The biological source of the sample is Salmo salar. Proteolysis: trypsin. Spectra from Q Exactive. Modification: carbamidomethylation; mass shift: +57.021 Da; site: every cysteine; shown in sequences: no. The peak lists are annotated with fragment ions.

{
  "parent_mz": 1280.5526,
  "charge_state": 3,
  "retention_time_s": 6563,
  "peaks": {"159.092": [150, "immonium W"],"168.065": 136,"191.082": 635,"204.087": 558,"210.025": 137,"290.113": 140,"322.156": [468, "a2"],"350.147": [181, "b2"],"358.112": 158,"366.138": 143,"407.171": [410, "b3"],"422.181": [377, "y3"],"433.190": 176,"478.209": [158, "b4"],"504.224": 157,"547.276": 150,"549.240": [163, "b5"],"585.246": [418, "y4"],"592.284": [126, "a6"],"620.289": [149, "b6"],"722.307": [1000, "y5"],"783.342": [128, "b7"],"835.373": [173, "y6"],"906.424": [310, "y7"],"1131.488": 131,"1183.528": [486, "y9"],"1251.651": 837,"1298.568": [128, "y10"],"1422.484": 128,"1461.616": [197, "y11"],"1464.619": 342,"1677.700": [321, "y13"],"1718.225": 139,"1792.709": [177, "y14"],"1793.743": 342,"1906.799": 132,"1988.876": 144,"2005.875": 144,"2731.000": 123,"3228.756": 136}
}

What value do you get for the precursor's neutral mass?
That works out to 3838.636 Da: (m/z − 1.00728) × 3.

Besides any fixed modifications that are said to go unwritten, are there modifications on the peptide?
No modifications to list.

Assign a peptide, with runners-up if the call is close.
  YWGAAAYLQSGNDDHWVIDTDYDNYAIHYSCR, near certain, 99%

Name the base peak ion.
m/z 722.307 is labelled y5, which refers to the last 5 residues (HYSCR), charge 1+.

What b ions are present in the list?
b2, b3, b4, b5, b6 and b7.